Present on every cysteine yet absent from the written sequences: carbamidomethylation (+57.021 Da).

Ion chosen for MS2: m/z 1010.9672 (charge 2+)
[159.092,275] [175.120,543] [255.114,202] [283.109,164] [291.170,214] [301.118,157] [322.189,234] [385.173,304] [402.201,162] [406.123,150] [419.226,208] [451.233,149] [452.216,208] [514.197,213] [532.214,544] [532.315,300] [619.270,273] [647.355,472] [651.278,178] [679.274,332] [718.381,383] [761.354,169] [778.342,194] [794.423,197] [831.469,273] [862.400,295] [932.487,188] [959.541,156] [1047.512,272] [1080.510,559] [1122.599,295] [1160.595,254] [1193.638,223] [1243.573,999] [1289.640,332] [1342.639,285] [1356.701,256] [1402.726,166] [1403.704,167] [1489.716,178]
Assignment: [Carbamyl]-INGGM[Oxidation]FVYAFTAACFHR - 85%
Modified residues: carbamylation on the N-terminus and oxidation on M5
Molecular formula: C91H129N25O24S2
Precursor mass error: +5.7 ppm
Explained intensity: 39%
Bond coverage: 8 of 16
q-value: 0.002
What each peak is:
  175.120 y1
  532.214 b5
  619.270 y4
  679.274 b6
  761.354 y6
  778.342 b7
  862.400 y7
  1080.510 y9
  1243.573 y10
  1342.639 y11
  1489.716 y12

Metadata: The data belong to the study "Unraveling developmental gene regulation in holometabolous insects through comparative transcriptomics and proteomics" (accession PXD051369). In terms of species, the sample is from Bombyx mori. The sample: material: whole animal; time: pupa, day 3 post-pupation; stage: pupa. The digest was prepared with trypsin. How were the spectra acquired? On Orbitrap Exploris 480, using HCD.